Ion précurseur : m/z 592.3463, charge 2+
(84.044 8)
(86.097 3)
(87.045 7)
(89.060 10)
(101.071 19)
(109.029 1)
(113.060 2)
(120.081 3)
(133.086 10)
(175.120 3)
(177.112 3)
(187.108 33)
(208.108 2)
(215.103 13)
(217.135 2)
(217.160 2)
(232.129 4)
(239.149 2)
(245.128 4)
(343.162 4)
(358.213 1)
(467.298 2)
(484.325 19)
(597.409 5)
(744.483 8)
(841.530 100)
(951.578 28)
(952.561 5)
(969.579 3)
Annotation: Q-NH3 immonium = 84.04, L/I immonium = 86.10, Q immonium = 101.07, F immonium = 120.08, y1 = 175.12, a2 = 187.11, b2 = 215.10, int(PF-CO) = 217.14, int(PF) = 245.13, b3 = 343.16, int(PFL) = 358.21, y4-NH3 = 467.30, y4 = 484.33, y5 = 597.41, y6 = 744.48, y7 = 841.53, y8-NH3 = 952.56
Best candidate: DVQPFLPVLR
Probability: 0.99
Chemical formula: C56H90N14O14
Calculated monoisotopic mass: 1182.6761 Da
Mass error: +1.6 ppm
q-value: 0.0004
Protein match: Phosphatidylinositol 4,5-bisphosphate 3-kinase catalytic subunit delta isoform (PIK3CD, O00329)
Protein positions: 91-100
Protein's organism: Homo sapiens
Measured neutral mass: 1182.678 Da
Order taken from the database: D1-V2, P7-L9

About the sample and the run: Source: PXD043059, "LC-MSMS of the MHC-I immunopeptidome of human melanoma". Sampled organism(s): Homo sapiens. Experimental condition: extract: MHC class I immunoprecipitated peptides. Sample preparation did not include digestion with a protease. Instrument: orbitrap.